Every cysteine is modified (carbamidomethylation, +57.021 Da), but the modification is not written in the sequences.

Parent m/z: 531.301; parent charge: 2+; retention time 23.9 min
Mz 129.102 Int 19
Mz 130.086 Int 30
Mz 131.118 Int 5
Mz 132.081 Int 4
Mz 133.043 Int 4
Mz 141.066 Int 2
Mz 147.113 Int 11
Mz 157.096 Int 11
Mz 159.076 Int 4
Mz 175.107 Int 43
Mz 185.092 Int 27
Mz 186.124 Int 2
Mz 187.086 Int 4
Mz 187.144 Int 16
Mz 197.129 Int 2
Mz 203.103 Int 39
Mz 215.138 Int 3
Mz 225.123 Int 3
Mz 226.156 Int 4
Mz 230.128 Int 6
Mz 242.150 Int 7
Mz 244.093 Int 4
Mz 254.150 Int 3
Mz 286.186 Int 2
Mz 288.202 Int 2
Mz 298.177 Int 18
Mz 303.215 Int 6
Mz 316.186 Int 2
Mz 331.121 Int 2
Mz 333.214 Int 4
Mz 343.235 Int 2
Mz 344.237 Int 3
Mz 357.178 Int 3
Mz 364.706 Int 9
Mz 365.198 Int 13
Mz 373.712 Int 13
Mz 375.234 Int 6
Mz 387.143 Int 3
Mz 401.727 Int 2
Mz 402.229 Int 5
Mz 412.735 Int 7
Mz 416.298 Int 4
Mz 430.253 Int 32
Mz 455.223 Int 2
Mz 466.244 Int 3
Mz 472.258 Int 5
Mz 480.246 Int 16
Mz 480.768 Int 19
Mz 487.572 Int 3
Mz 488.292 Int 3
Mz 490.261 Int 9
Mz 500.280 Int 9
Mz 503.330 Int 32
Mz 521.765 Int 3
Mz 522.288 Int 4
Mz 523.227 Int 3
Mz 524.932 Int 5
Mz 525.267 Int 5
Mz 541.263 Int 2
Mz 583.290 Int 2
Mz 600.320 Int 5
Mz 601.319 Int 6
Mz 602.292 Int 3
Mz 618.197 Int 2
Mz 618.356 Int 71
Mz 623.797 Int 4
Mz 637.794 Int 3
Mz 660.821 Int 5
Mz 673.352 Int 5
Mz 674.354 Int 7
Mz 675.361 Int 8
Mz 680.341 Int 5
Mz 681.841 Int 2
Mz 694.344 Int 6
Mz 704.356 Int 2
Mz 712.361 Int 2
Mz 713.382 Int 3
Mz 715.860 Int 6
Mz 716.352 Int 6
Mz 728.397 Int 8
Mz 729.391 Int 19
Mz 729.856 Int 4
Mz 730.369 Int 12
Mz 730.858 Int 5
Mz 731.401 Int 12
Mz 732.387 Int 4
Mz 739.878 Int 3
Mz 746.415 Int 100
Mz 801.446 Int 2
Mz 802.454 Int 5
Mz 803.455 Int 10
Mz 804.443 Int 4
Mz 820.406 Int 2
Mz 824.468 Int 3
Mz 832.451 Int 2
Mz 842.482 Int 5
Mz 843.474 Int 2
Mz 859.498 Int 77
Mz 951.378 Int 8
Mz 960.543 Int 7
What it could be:
1) TTLQDSIRK, probability 0.99
PTMs: none | Formula: C44H80N14O16 | Bond coverage: 8 of 8 | Species: Homo sapiens | Residues whose order the peaks leave open: none
Fragment matches: 129.10: y1-H2O, 130.09: y1-NH3, 147.11: y1, 175.11: a2, 185.09: b2-H2O, 187.14: int TL-CO, 197.13: int TL-H2O, 203.10: b2, 215.14: int TL, 242.15: int LQ, 244.09: int QD, 286.19: y2-NH3, 298.18: b3-H2O, 303.22: y2, 316.19: b3, 357.18: int LQD, 364.71: y6-H2O 2+, 365.20: y6-NH3 2+, 373.71: y6 2+, 416.30: y3, 430.25: y7 2+, 503.33: y4, 541.26: b5-H2O, 618.36: y5, 729.39: y6-NH3, 746.42: y6, 859.50: y7, 960.54: y8

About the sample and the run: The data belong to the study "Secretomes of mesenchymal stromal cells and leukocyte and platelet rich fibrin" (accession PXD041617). The specimen is from Homo sapiens. Recorded for this sample: material: L-PRF conditioned medium; extract: conditioned medium, 3 kDa ultrafiltration. Peptides were generated by digestion with trypsin. Precursors were fragmented using HCD; instrument: LTQ Orbitrap Elite.